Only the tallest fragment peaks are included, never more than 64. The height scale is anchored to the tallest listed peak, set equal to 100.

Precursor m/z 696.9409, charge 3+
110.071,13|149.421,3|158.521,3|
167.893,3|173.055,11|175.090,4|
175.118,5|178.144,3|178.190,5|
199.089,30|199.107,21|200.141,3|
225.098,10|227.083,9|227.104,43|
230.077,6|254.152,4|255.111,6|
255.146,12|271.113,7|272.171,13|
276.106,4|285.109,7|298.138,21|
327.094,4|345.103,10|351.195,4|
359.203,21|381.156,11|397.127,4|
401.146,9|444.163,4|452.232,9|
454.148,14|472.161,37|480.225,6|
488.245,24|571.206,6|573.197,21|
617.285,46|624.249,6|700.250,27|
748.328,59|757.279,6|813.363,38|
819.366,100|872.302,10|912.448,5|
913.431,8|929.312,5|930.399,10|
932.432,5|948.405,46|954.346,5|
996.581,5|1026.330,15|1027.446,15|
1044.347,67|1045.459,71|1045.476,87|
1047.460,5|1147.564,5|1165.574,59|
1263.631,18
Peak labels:
m/z 175.118: y1
m/z 272.171: y2
m/z 359.203: y3
m/z 488.245: y4
m/z 617.285: y5
m/z 748.328: y6
m/z 819.366: y7
m/z 948.405: y8
m/z 1045.459: y9
m/z 225.098: b2
m/z 472.161: b4
m/z 285.109: b5^2+
m/z 700.250: b6
m/z 757.279: b7
m/z 872.302: b8
m/z 929.312: b9
m/z 1044.347: b10
m/z 571.206: b11^2+
m/z 255.146: y2-NH3
m/z 930.399: y8-H2O
m/z 1027.446: y9-H2O
m/z 454.148: b4-H2O
m/z 276.106: b5-H2O^2+
m/z 1026.330: b10-H2O
m/z 444.163: a4
m/z 173.055: int. GD
m/z 199.107: int. PE-CO
m/z 227.104: int. PE
m/z 230.077: int. GDG
m/z 298.138: int. PEA
m/z 345.103: int. GDGD
m/z 401.146: int. PMGD
m/z 573.197: int. PMGDGD
m/z 110.071: imm(H)
Best hit: HSC[Carbamidomethyl]SPMGDGDPEAMEESPR (99%)
Backbone bonds with an ion: 16 of 18
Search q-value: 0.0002
Precursor neutral mass: 2087.801 Da
Residues the ladder does not order: H1-S2, C3-S4

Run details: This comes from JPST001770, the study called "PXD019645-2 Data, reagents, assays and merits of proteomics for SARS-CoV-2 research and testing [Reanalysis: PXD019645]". The enzyme used for digestion was trypsin. Instrument: Orbitrap Fusion Lumos.